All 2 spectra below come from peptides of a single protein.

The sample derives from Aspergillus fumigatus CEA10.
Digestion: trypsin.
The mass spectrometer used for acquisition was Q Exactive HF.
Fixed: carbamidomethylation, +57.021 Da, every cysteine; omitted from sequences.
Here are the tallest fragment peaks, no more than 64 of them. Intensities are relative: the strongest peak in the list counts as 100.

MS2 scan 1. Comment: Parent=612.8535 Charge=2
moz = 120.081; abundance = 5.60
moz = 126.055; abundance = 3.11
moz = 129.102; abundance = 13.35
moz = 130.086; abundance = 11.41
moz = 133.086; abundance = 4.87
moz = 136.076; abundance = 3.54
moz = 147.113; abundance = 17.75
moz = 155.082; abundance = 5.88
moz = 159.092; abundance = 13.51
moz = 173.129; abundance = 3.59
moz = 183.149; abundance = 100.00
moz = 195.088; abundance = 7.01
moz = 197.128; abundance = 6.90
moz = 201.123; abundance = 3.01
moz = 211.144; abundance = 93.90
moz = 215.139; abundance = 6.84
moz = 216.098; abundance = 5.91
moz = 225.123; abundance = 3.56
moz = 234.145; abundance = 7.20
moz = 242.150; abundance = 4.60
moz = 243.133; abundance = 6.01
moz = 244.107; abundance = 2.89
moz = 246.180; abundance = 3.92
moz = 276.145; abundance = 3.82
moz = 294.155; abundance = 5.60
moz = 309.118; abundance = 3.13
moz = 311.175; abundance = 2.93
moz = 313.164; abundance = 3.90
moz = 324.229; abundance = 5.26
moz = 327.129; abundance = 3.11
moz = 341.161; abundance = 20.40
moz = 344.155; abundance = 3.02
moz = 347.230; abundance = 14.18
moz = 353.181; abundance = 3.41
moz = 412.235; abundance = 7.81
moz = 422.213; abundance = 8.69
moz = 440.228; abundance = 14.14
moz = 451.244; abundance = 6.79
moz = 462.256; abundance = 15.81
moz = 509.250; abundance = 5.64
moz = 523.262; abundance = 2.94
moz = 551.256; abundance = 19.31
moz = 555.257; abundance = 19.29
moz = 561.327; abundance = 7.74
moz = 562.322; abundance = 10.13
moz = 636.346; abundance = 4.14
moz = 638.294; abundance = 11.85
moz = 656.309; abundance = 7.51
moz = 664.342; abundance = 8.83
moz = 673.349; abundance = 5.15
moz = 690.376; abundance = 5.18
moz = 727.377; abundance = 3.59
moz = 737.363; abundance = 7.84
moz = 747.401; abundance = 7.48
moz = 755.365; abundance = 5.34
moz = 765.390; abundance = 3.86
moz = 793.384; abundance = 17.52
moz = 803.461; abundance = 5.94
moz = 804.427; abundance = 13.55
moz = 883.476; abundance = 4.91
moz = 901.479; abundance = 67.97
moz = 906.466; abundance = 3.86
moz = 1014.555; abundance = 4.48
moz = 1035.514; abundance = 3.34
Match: LPIPGWVDTVK [0.99]
Fragment assignments:
moz = 120.081; abundance = 5.60; annotation = ?
moz = 126.055; abundance = 3.11; annotation = ?
moz = 129.102; abundance = 13.35; annotation = y1-H2O
moz = 130.086; abundance = 11.41; annotation = y1-NH3
moz = 133.086; abundance = 4.87; annotation = ?
moz = 136.076; abundance = 3.54; annotation = ?
moz = 147.113; abundance = 17.75; annotation = y1
moz = 155.082; abundance = 5.88; annotation = internal-PG
moz = 159.092; abundance = 13.51; annotation = imm W
moz = 173.129; abundance = 3.59; annotation = internal-TV-CO
moz = 183.149; abundance = 100.00; annotation = a2
moz = 195.088; abundance = 7.01; annotation = ?
moz = 197.128; abundance = 6.90; annotation = ?
moz = 201.123; abundance = 3.01; annotation = internal-TV
moz = 211.144; abundance = 93.90; annotation = b2
moz = 215.139; abundance = 6.84; annotation = ?
moz = 216.098; abundance = 5.91; annotation = ?
moz = 225.123; abundance = 3.56; annotation = ?
moz = 234.145; abundance = 7.20; annotation = ?
moz = 242.150; abundance = 4.60; annotation = ?
moz = 243.133; abundance = 6.01; annotation = ?
moz = 244.107; abundance = 2.89; annotation = internal-GW
moz = 246.180; abundance = 3.92; annotation = y2
moz = 276.145; abundance = 3.82; annotation = ?
moz = 294.155; abundance = 5.60; annotation = ?
moz = 309.118; abundance = 3.13; annotation = ?
moz = 311.175; abundance = 2.93; annotation = ?
moz = 313.164; abundance = 3.90; annotation = ?
moz = 324.229; abundance = 5.26; annotation = b3
moz = 327.129; abundance = 3.11; annotation = ?
moz = 341.161; abundance = 20.40; annotation = internal-PGW
moz = 344.155; abundance = 3.02; annotation = ?
moz = 347.230; abundance = 14.18; annotation = y3
moz = 353.181; abundance = 3.41; annotation = ?
moz = 412.235; abundance = 7.81; annotation = ?
moz = 422.213; abundance = 8.69; annotation = ?
moz = 440.228; abundance = 14.14; annotation = internal-PGWV
moz = 451.244; abundance = 6.79; annotation = y8²⁺
moz = 462.256; abundance = 15.81; annotation = y4
moz = 509.250; abundance = 5.64; annotation = ?
moz = 523.262; abundance = 2.94; annotation = ?
moz = 551.256; abundance = 19.31; annotation = ?
moz = 555.257; abundance = 19.29; annotation = internal-PGWVD
moz = 561.327; abundance = 7.74; annotation = y5
moz = 562.322; abundance = 10.13; annotation = ?
moz = 636.346; abundance = 4.14; annotation = ?
moz = 638.294; abundance = 11.85; annotation = ?
moz = 656.309; abundance = 7.51; annotation = internal-PGWVDT
moz = 664.342; abundance = 8.83; annotation = ?
moz = 673.349; abundance = 5.15; annotation = ?
moz = 690.376; abundance = 5.18; annotation = ?
moz = 727.377; abundance = 3.59; annotation = ?
moz = 737.363; abundance = 7.84; annotation = ?
moz = 747.401; abundance = 7.48; annotation = y6
moz = 755.365; abundance = 5.34; annotation = ?
moz = 765.390; abundance = 3.86; annotation = ?
moz = 793.384; abundance = 17.52; annotation = ?
moz = 803.461; abundance = 5.94; annotation = ?
moz = 804.427; abundance = 13.55; annotation = y7
moz = 883.476; abundance = 4.91; annotation = y8-H2O
moz = 901.479; abundance = 67.97; annotation = y8
moz = 906.466; abundance = 3.86; annotation = ?
moz = 1014.555; abundance = 4.48; annotation = y9
moz = 1035.514; abundance = 3.34; annotation = ?

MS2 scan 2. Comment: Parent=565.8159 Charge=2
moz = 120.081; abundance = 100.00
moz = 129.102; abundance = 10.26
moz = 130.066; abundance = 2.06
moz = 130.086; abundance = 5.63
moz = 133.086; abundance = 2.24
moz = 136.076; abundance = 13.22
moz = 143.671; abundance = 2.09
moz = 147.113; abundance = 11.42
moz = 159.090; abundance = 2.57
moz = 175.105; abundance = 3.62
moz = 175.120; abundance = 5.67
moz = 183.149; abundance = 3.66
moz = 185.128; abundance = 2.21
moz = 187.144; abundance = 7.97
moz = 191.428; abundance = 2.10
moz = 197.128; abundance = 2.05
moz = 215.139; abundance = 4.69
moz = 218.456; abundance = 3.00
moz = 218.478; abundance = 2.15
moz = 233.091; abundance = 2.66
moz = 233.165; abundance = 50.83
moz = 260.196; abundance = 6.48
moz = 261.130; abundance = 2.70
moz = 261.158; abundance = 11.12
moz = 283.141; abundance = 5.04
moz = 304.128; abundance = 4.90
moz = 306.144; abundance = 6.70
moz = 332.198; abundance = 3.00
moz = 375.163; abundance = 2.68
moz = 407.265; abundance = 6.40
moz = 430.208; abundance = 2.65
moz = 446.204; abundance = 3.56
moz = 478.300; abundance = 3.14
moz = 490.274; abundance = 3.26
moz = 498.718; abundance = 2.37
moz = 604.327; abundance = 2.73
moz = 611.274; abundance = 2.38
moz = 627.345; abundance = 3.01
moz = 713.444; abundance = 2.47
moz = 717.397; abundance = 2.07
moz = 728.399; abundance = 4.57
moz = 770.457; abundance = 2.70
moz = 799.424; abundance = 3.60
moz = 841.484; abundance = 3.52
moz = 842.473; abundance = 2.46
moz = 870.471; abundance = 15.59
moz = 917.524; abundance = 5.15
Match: FIAAYSAFLK [0.99]
Fragment assignments:
moz = 120.081; abundance = 100.00; annotation = imm F
moz = 129.102; abundance = 10.26; annotation = y1-H2O
moz = 130.066; abundance = 2.06; annotation = ?
moz = 130.086; abundance = 5.63; annotation = y1-NH3
moz = 133.086; abundance = 2.24; annotation = ?
moz = 136.076; abundance = 13.22; annotation = imm Y
moz = 143.671; abundance = 2.09; annotation = ?
moz = 147.113; abundance = 11.42; annotation = y1
moz = 159.090; abundance = 2.57; annotation = ?
moz = 175.105; abundance = 3.62; annotation = ?
moz = 175.120; abundance = 5.67; annotation = ?
moz = 183.149; abundance = 3.66; annotation = ?
moz = 185.128; abundance = 2.21; annotation = internal-IA
moz = 187.144; abundance = 7.97; annotation = ?
moz = 191.428; abundance = 2.10; annotation = ?
moz = 197.128; abundance = 2.05; annotation = ?
moz = 215.139; abundance = 4.69; annotation = ?
moz = 218.456; abundance = 3.00; annotation = ?
moz = 218.478; abundance = 2.15; annotation = ?
moz = 233.091; abundance = 2.66; annotation = ?
moz = 233.165; abundance = 50.83; annotation = a2
moz = 260.196; abundance = 6.48; annotation = y2
moz = 261.130; abundance = 2.70; annotation = ?
moz = 261.158; abundance = 11.12; annotation = b2
moz = 283.141; abundance = 5.04; annotation = ?
moz = 304.128; abundance = 4.90; annotation = ?
moz = 306.144; abundance = 6.70; annotation = internal-AAY
moz = 332.198; abundance = 3.00; annotation = b3
moz = 375.163; abundance = 2.68; annotation = ?
moz = 407.265; abundance = 6.40; annotation = y3
moz = 430.208; abundance = 2.65; annotation = ?
moz = 446.204; abundance = 3.56; annotation = ?
moz = 478.300; abundance = 3.14; annotation = y4
moz = 490.274; abundance = 3.26; annotation = ?
moz = 498.718; abundance = 2.37; annotation = ?
moz = 604.327; abundance = 2.73; annotation = ?
moz = 611.274; abundance = 2.38; annotation = ?
moz = 627.345; abundance = 3.01; annotation = ?
moz = 713.444; abundance = 2.47; annotation = ?
moz = 717.397; abundance = 2.07; annotation = ?
moz = 728.399; abundance = 4.57; annotation = y6
moz = 770.457; abundance = 2.70; annotation = ?
moz = 799.424; abundance = 3.60; annotation = y7
moz = 841.484; abundance = 3.52; annotation = ?
moz = 842.473; abundance = 2.46; annotation = ?
moz = 870.471; abundance = 15.59; annotation = y8
moz = 917.524; abundance = 5.15; annotation = ?

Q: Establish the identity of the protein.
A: 40S ribosomal protein S19 (RPS19, A0A229Y203).

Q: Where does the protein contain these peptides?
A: FIAAYSAFLK (14-23), LPIPGWVDTVK (28-38).

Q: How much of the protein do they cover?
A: Coverage = 21/147 residues = 14%.